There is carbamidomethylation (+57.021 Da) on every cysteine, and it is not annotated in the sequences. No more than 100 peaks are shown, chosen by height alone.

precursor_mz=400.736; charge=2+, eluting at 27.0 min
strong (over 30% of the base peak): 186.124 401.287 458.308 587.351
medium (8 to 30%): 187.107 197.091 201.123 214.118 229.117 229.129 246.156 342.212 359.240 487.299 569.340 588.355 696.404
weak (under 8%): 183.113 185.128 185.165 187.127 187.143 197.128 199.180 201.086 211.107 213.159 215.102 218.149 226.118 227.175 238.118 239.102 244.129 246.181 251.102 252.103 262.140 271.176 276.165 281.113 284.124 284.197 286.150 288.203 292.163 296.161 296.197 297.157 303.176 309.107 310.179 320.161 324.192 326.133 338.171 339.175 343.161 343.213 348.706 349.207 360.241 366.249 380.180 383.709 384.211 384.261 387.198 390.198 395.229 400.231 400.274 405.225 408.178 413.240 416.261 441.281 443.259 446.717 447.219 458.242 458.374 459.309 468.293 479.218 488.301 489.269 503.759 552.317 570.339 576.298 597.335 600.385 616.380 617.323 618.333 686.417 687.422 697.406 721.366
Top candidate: NVEVLAR (99%)
Mods: none
Molecular formula: C34H61N11O11
Intensity explained: 68%
Bonds covered: 5 of 6
From protein: Putative 60S ribosomal protein L21 (LMXM_16_0460, E9AQK4)
Protein's organism: Leishmania mexicana
Precursor neutral mass: 799.457 Da
Peak annotations:
int. LA: 185.13
int. VL-CO: 185.17
a2: 186.12
a2 13C: 187.13
b2-NH3: 197.09
int. VE-CO: 201.12
int. VE-H2O: 211.11
int. VL: 213.16
b2: 214.12
int. VE: 229.12
y2-NH3: 229.13
y2: 246.16
int. VLA: 284.20
b3-NH3: 326.13
y3-NH3: 342.21
b3: 343.16
y3-NH3 13C: 343.21
y3: 359.24
y3 13C: 360.24
int. EVLA: 413.24
y4-NH3: 441.28
y4: 458.31
y4 13C: 459.31
y5-H2O: 569.34
y5-H2O 13C: 570.34
y5: 587.35
y5 13C: 588.36
y6: 686.42
y6 13C: 687.42

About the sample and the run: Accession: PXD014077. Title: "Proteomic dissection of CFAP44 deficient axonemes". The biological source of the sample is Leishmania mexicana MHOM/GT/2001/U1103. Sample conditions: strain: MHOM/GT/2001/U1103 Cas9 T7; material: flagellar skeletons (axonemes) of promastigotes; genotype: parental (Cas9 T7); extract: detergent- and salt-insoluble flagellar skeleton fraction. Digestion: trypsin. MS/MS on Q Exactive, fragmentation by HCD.